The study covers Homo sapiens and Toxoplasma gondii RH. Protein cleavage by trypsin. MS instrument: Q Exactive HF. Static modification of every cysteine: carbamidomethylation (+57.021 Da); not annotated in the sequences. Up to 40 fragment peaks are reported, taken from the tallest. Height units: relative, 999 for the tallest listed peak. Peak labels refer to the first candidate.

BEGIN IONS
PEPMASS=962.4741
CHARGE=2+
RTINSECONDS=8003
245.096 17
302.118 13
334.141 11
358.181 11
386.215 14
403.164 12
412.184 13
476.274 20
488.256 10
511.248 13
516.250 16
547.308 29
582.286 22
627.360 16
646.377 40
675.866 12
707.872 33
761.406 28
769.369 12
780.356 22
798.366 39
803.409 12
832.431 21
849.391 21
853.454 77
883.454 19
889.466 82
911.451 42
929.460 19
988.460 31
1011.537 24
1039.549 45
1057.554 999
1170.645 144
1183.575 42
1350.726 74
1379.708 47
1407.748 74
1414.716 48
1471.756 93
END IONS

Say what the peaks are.
476.274	y4
547.308	y5 +A
646.377	y6 +V
761.406	y7 +D
832.431	y8 +A
889.466	y9 +G
1057.554	y11 +PA
1170.645	y12 +L
1414.716	y14 +PM[Oxidation]
707.872	y14^2
1471.756	y15 +G
1039.549	y11-18
1350.726	y14-64
675.866	y14-64^2
1407.748	y15-64
334.141	b3-18
849.391	b8-18
245.096	int PM[Oxidation]
302.118	int GPM[Oxidation]
358.181	int PM[Oxidation]L
403.164	int TGPM[Oxidation]
412.184	int PAGAD
511.248	int PAGADV

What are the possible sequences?
TSYTGPM[Oxidation]LPAGADVASELK 99%

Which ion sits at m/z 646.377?
The identity of the m/z 646.377 peak is y6: the last 6 residues (VASELK), charge 1+.

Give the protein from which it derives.
Major facilitator superfamily domain-containing protein (BN1205_011117, V4Z712, Toxoplasma gondii), residues 315 to 333.

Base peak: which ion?
The signal at m/z 1057.554 is annotated y11: the last 11 residues (PAGADVASELK), charge 1+.

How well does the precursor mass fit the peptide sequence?
Compared with the calculated m/z (962.4720), the error amounts to +2.1 ppm.